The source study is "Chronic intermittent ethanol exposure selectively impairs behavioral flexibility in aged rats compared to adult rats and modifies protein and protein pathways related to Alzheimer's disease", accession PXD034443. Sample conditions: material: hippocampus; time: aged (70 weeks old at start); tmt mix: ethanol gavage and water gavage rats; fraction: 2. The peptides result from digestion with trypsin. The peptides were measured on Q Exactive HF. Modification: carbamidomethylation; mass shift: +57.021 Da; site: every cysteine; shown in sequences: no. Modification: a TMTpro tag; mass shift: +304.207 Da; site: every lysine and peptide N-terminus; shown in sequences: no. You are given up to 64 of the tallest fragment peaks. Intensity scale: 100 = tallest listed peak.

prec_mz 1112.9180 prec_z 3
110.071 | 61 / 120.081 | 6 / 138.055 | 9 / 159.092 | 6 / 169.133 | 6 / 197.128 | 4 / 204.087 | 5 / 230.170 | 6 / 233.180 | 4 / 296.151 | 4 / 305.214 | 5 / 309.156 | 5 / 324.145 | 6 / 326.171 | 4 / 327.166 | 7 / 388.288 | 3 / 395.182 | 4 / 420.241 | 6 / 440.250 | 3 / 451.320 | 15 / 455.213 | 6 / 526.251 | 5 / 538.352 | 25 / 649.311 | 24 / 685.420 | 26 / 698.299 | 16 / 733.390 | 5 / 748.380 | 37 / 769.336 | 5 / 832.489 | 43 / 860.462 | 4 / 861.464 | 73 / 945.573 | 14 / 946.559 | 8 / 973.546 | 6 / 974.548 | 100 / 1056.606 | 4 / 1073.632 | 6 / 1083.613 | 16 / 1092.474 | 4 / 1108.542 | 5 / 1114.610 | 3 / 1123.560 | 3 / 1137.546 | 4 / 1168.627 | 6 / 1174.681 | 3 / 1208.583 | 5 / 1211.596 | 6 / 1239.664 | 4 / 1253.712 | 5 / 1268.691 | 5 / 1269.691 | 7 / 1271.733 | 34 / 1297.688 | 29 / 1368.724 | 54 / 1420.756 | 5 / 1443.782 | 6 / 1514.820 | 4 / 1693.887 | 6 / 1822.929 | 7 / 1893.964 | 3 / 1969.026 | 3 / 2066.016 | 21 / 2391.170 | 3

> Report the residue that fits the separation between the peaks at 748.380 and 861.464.
Delta = 113.084; match: leucine or isoleucine (L/I) (residue mass 113.084).

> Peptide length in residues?
The peptide has 24 residues.

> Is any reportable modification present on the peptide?
None.

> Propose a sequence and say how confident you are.
DNDVLLHWAPVEEAGDPTQIFFSK
How sure: high, 99%
Also possible: -

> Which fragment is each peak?
immonium H = 110.071; immonium F = 120.081; immonium W = 159.092; int. PV-CO = 169.133; int. PV = 197.128; int. HW-CO = 296.151; intact tag = 305.214; int. PTQ-H2O = 309.156; int. HW = 324.145; int. PVE = 326.171; int. PTQ = 327.166; int. HWA = 395.182; b1 = 420.241; int. PTQI = 440.250; y1 = 451.320; int. PVEE = 455.213; int. PVEEA = 526.251; y2 = 538.352; b3 = 649.311; y3 = 685.420; b10^2 = 733.390; b4 = 748.380; y4 = 832.489; b5 = 861.464; y5 = 945.573; a6 = 946.559; b6 = 974.548; y6-NH3 = 1056.606; y6 = 1073.632; b18-H2O^2 = 1123.560; y7 = 1174.681; y8-H2O = 1253.712; a8 = 1269.691; y8 = 1271.733; b8 = 1297.688; b9 = 1368.724; y10 = 1443.782; y11 = 1514.820; b12 = 1693.887; b13 = 1822.929; b14 = 1893.964; y15 = 1969.026; b16 = 2066.016

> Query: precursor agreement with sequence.
The m/z should be 1112.9181 in theory, so the error is -0.1 ppm.

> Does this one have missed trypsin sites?
There are none.